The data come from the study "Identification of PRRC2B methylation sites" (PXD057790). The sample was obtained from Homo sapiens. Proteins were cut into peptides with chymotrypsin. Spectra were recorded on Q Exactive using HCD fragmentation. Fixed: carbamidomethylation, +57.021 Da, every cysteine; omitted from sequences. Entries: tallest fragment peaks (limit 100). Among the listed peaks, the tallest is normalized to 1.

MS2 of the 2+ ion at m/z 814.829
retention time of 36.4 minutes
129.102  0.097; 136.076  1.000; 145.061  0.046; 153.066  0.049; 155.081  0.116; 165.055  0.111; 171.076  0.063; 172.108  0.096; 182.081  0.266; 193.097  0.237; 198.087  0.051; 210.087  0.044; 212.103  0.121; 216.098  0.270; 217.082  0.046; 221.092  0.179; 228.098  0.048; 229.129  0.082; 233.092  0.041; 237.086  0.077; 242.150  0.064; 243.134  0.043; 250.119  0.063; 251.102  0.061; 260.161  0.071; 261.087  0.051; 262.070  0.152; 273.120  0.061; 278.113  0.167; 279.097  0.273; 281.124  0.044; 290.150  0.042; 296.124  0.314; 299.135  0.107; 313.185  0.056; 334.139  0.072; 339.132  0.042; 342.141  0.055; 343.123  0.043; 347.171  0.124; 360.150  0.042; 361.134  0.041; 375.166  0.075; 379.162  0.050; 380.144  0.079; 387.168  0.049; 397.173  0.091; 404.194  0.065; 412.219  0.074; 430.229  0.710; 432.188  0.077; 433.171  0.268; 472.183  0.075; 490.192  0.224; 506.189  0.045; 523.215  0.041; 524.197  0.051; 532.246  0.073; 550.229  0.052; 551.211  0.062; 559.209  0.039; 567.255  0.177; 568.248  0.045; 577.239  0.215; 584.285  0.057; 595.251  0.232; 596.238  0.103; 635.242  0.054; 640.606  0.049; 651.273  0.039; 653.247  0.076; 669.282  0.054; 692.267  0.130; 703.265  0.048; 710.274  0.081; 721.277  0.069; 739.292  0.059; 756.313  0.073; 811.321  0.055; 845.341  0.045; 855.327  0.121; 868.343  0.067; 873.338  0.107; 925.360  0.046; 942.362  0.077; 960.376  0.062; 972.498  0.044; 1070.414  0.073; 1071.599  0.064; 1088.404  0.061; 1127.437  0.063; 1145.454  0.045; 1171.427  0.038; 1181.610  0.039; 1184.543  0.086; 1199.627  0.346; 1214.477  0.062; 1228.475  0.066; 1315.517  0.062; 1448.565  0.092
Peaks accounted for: 136.08 = immonium Y, 145.06 = int(GS), 155.08 = int(GP), 182.08 = y1, 193.10 = a2, 198.09 = int(SQ-H2O), 212.10 = int(GPG), 216.10 = int(SQ), 221.09 = b2, 233.09 = int(YS-H2O), 250.12 = a3, 251.10 = int(YS), 273.12 = int(SQG), 278.11 = b3, 279.10 = y2-NH3, 296.12 = y2, 347.17 = a4, 360.15 = int(SQGS), 375.17 = b4, 379.16 = y3-H2O, 380.14 = y3-NH3, 397.17 = y3, 404.19 = a5, 432.19 = b5, 433.17 = int(PGYD), 523.22 = y5-H2O, 524.20 = y5-NH3, 567.26 = a6, 577.24 = b6-H2O, 595.25 = b6, 596.24 = int(PGYDY), 651.27 = y6-H2O, 669.28 = y6, 692.27 = b7-H2O, 710.27 = b7, 739.29 = y7-NH3, 756.31 = y7, 845.34 = a8, 855.33 = b8-H2O, 873.34 = b8, 942.36 = b9-H2O, 960.38 = b9, 1070.41 = b10-H2O, 1127.44 = b11-H2O, 1145.45 = b11, 1214.48 = b12-H2O, 1315.52 = b13-H2O
Suggested sequence: GYGPGYDYSQGSTNY, probability 99%
Formula: C72H93N17O27; Matched intensity: 58%; Bonds covered: 12 of 14; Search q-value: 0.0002; Precursor neutral mass: 1627.643 Da; Order taken from the database: G1-Y2, Q10-G11